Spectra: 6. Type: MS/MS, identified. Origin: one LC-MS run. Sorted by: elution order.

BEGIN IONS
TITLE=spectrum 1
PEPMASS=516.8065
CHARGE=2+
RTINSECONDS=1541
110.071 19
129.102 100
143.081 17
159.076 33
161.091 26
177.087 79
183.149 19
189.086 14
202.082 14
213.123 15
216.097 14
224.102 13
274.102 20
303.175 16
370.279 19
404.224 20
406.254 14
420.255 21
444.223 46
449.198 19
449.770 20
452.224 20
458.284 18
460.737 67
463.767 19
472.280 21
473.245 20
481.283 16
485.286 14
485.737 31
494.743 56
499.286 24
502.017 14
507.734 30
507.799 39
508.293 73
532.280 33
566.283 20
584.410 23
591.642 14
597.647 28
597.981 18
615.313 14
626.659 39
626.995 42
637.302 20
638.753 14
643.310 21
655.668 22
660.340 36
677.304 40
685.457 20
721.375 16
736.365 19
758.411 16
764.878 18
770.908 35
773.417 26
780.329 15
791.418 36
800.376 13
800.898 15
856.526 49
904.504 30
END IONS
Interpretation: KLKTITGNSA, very high
Peak annotations: {"y2": 177.087, "prec-NH3++": 508.293, "b8": 856.526, "prec-H2O++": 507.799, "y8": 791.418, "y2-H2O": 159.076, "y9": 904.504, "y8-H2O": 773.417, "b5": 584.410, "b9++": 472.280, "b8-NH3++": 420.255, "y3-NH3": 274.102, "b6": 685.457, "y5": 449.198, "b9-NH3++": 463.767, "b3": 370.279}

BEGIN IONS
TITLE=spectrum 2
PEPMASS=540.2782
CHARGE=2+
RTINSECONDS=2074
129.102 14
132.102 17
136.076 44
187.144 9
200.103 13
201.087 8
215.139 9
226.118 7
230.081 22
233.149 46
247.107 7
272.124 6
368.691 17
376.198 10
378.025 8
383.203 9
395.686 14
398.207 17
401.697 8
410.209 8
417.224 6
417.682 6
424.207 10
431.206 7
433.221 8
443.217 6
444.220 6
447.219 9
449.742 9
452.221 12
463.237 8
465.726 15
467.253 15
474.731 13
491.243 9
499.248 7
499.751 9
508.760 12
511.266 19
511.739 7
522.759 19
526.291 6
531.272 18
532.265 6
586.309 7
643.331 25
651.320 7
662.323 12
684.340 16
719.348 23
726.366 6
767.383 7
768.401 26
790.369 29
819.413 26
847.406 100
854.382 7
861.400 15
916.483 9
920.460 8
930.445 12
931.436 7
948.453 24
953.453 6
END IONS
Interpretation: YPRSGTGQTI, very high
Peak annotations: {"b8": 847.406, "y2": 233.149, "imm. Y": 136.076, "a8": 819.413, "b9": 948.453, "b7": 719.348, "prec-H2O++": 531.272, "y1": 132.102, "b9-H2O++": 465.726, "b9++": 474.731, "b9-H2O": 930.445, "b6": 662.323, "b8++": 424.207, "y2-H2O": 215.139, "y9-H2O++": 449.742, "y9": 916.483, "a9": 920.460, "b3": 417.224}

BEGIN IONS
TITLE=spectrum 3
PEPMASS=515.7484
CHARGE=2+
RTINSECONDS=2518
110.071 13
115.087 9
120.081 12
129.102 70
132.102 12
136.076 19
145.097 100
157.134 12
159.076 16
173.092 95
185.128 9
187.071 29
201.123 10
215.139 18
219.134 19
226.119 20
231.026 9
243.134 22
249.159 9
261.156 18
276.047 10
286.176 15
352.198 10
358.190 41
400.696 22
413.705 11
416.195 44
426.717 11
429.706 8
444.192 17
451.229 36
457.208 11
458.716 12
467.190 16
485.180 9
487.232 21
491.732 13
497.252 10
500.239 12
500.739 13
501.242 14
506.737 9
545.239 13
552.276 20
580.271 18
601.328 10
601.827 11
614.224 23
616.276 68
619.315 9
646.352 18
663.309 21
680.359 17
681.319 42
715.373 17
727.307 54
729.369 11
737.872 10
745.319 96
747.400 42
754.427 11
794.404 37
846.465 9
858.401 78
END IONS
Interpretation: TAIEAEHM[Oxidation]L, very high
Peak annotations: {"a2": 145.097, "y6": 745.319, "b2": 173.092, "y7": 858.401, "y5": 616.276, "y6-H2O": 727.307, "y3": 416.195, "y6-CH4SO": 681.319, "y7-CH4SO": 794.404, "y5-CH4SO": 552.276, "y2-CH4SO": 215.139, "EAEH internal": 467.190, "b3": 286.176, "imm. H": 110.071, "y4": 545.239, "y1": 132.102, "y3-CH4SO": 352.198, "AEHM[Oxidation] internal": 485.180, "prec-H2O++": 506.737, "y7++": 429.706}

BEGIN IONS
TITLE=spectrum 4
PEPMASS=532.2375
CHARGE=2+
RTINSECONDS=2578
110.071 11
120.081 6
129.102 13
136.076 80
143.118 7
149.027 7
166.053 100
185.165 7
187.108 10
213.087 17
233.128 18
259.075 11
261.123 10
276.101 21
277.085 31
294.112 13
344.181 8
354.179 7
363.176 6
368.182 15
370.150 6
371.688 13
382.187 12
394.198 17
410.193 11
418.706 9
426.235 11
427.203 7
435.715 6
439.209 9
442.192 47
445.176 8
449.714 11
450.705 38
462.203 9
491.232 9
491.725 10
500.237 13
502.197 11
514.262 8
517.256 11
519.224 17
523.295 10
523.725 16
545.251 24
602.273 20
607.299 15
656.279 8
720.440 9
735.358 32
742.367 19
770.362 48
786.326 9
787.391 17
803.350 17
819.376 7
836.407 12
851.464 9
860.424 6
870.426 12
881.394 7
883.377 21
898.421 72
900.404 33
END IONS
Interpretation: YPFHGPAQM[Oxidation], very high
Peak annotations: {"y1": 166.053, "imm. Y": 136.076, "b8": 898.421, "b7": 770.362, "y8-NH3++": 442.192, "y8++": 450.705, "y8": 900.404, "y2-NH3": 277.085, "b4": 545.251, "y8-NH3": 883.377, "y2-H2O": 276.101, "b5": 602.273, "a7": 742.367, "a2": 233.128, "y7": 803.350, "y5": 519.224, "prec-NH3++": 523.725, "PFHGPA internal": 607.299, "prec-CH4SO++": 500.237, "y2": 294.112, "PFH internal": 382.187, "y8-CH4SO": 836.407, "a8": 870.426, "y5-NH3": 502.197, "a4": 517.256, "imm. H": 110.071, "b8++": 449.714, "b2": 261.123, "y7-NH3": 786.326, "y8-CH4SO++": 418.706, "y4": 462.203, "PFHG internal": 439.209, "y6": 656.279, "y4-NH3": 445.176, "GPAQ internal": 354.179, "b8-NH3": 881.394, "imm. F": 120.081, "HGPA internal": 363.176}

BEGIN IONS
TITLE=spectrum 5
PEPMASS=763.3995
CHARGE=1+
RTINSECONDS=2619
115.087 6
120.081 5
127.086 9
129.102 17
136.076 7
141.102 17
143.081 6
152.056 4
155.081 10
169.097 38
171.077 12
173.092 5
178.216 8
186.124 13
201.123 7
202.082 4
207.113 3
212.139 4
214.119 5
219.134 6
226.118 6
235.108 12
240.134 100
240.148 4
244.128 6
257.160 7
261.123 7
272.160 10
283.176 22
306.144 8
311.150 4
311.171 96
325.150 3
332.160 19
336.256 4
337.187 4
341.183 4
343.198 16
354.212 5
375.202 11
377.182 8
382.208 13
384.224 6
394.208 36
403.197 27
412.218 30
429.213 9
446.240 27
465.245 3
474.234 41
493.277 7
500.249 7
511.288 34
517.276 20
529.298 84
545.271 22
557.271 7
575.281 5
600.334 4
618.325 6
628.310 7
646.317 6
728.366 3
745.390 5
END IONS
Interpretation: YAPAAATV, very high
Peak annotations: {"APA internal": 240.134, "APAA internal": 311.171, "y6": 529.298, "b5": 474.234, "y6-H2O": 511.288, "PAAAT internal": 412.218, "b4": 403.197, "a5": 446.240, "b6": 545.271, "a6": 517.276, "b3": 332.160, "y4-H2O": 343.198, "b2": 235.108, "a4": 375.202, "y3-H2O": 272.160, "imm. Y": 136.076, "y2-H2O": 201.123, "b7-H2O": 628.310, "b7": 646.317, "AAT-H2O internal": 226.118, "y2": 219.134, "AAT internal": 244.128, "a7": 618.325, "prec-H2O": 745.390, "AAA internal": 214.119, "y7": 600.334, "a2": 207.113}

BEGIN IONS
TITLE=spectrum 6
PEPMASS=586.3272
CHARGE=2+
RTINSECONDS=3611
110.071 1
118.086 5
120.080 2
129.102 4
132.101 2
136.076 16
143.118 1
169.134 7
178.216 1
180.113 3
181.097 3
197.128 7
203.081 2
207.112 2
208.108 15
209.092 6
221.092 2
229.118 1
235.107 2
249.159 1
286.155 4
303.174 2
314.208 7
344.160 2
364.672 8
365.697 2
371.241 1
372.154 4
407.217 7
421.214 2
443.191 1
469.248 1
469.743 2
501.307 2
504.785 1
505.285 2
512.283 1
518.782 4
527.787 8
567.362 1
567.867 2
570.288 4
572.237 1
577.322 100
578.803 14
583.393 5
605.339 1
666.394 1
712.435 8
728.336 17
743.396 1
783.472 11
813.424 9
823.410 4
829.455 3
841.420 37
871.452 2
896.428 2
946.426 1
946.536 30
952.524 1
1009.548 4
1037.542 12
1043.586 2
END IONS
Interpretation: QPYAERIPVV, very high
Peak annotations: {"prec-H2O++": 577.322, "b7-NH3": 841.420, "y8": 946.536, "b6-NH3": 728.336, "imm. Y": 136.076, "b2-H2O": 208.108, "b9-NH3": 1037.542, "y7": 783.472, "y6": 712.435, "b9++": 527.787, "b6-NH3++": 364.672, "y3": 314.208, "PV internal": 197.128, "PV-CO internal": 169.134, "b2-NH3": 209.092, "y5": 583.393, "y1": 118.086, "b3-NH3": 372.154, "b9-H2O++": 518.782, "b7-NH3++": 421.214, "YA-CO internal": 207.112, "y9": 1043.586, "YA internal": 235.107, "b8-NH3++": 469.743, "b8-H2O++": 469.248, "b4-NH3": 443.191, "b5-NH3": 572.237}

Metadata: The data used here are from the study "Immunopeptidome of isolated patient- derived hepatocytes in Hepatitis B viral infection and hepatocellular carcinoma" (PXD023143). Sampled organism(s): Homo sapiens. Sample conditions: extract: HLA-I bound peptides (immunoprecipitation). Digestion: none; peptides measured without protease treatment. Instrument: Orbitrap Fusion Lumos, HCD.